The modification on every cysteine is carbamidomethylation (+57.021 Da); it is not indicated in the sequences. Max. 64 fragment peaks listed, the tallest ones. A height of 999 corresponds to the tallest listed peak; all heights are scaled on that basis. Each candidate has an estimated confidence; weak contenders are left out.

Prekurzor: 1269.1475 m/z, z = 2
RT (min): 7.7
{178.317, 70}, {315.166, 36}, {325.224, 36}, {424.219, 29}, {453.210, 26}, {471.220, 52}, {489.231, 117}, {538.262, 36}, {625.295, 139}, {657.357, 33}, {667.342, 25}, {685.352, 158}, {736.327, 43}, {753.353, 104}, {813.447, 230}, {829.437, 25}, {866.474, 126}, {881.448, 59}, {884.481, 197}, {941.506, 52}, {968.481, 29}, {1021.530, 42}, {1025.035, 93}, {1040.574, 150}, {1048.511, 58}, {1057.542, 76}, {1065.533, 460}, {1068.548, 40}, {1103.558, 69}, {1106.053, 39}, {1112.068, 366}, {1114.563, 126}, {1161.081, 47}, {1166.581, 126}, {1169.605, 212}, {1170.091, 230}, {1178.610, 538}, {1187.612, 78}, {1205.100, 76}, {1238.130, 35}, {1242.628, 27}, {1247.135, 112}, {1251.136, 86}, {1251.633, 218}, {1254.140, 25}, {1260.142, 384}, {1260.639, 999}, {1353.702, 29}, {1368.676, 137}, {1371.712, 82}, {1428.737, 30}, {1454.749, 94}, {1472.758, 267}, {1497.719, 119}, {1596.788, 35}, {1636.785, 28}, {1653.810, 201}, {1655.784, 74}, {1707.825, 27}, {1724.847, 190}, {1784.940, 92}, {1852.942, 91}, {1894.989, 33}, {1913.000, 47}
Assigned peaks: 424.219 y3 +NKY | 538.262 y4 +N | 625.295 y5 +S | 753.353 y6 +Q | 881.448 y7 +K | 968.481 y8 +S | 1065.533 y9 +P | 1166.581 y10 +T | 1368.676 y12 +TT | 1497.719 y13 +E | 1596.788 y14 +V | 1653.810 y15 +G | 1724.847 y16 +A | 1852.942 y17 +K | 1025.035 y19²⁺ +PV | 1068.548 y20²⁺ +S | 1112.068 y21²⁺ +S | 1205.100 y23²⁺ +AD | 315.166 b3 +KAD | 489.231 b5 +SS | 685.352 b7 +PV | 813.447 b8 +K | 884.481 b9 +A | 941.506 b10 +G | 1040.574 b11 +V | 1371.712 b14 +ETT | 1472.758 b15 +T | 1784.940 b18 +PSK | 1913.000 b19 +Q | 1057.542 b21²⁺ +SN | 1114.563 b22²⁺ +N | 1178.610 b23²⁺ +K | 736.327 y6-NH3 | 1048.511 y9-NH3 | 1636.785 y15-NH3 | 1707.825 y16-NH3 | 1103.558 y21-NH3²⁺ | 471.220 b5-H2O | 667.342 b7-H2O | 866.474 b9-H2O | 1353.702 b14-H2O | 1454.749 b15-H2O | 1894.989 b19-H2O | 1106.053 b22-NH3²⁺ | 1170.091 b23-NH3²⁺ | 657.357 a7 | 1260.142 parent-H2O²⁺ | 1260.639 parent-NH3²⁺ | 325.224 internal-PVK
Candidates, best first: {"KADSSPVKAGVETTTPSKQSNNKY": "99%"}
Modifications: none | Explained intensity: 86% | Bond coverage: 20 of 23 | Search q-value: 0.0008

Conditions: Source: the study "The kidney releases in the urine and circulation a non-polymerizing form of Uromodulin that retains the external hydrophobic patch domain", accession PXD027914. Species: Homo sapiens. Experimental condition: method: Orbitrap Fusion Lumos, chymotrypsin digest, EThcD. Enzyme used for proteolysis: chymotrypsin. Fragmentation was done with HCD.